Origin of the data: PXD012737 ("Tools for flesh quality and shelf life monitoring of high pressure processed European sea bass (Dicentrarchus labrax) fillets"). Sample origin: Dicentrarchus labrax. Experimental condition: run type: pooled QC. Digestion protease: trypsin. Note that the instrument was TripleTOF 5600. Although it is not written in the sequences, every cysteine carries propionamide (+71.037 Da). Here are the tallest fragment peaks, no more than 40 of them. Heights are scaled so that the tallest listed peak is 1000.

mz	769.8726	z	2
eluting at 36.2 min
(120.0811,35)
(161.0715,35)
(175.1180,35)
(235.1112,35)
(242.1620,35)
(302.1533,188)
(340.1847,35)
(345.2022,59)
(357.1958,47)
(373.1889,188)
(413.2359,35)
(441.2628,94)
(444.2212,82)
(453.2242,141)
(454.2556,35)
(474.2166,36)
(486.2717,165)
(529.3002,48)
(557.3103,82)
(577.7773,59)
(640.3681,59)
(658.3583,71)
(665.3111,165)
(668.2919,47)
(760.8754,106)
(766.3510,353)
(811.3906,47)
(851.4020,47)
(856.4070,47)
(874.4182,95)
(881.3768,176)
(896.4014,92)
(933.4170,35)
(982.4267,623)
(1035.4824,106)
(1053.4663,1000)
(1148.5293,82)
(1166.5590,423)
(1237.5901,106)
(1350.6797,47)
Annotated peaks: 175.1180 y1 +R; 453.2242 y3 +FM; 665.3111 y5 +PD; 766.3510 y6 +T; 881.3768 y7 +D; 982.4267 y8 +T; 1053.4663 y9 +A; 1166.5590 y10 +L; 1237.5901 y11 +A; 1350.6797 y12 +L; 302.1533 b3 +GML; 373.1889 b4 +A; 486.2717 b5 +L; 557.3103 b6 +A; 658.3583 b7 +T; 874.4182 b9 +DT; 1148.5293 y10-H2O; 856.4070 b9-H2O; 161.0715 a2; 760.8754 precursor-H2O(2+); 120.0811 imm. F
Interpretation: GMLALATDTPDFMR (high, 99%)
Modified residues: none
Chemical formula: C66H107N17O21S2
Monoisotopic mass: 1537.7269 Da
Mass error: +2.4 ppm
Intensity explained: 80%
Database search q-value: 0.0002
From protein: Nebulin (NEB, A0A8C4F3W3)
Position in protein: 5693-5706
Observed mass: 1537.731 Da
Order not shown by the fragments: G1-M2, P10-D11, F12-M13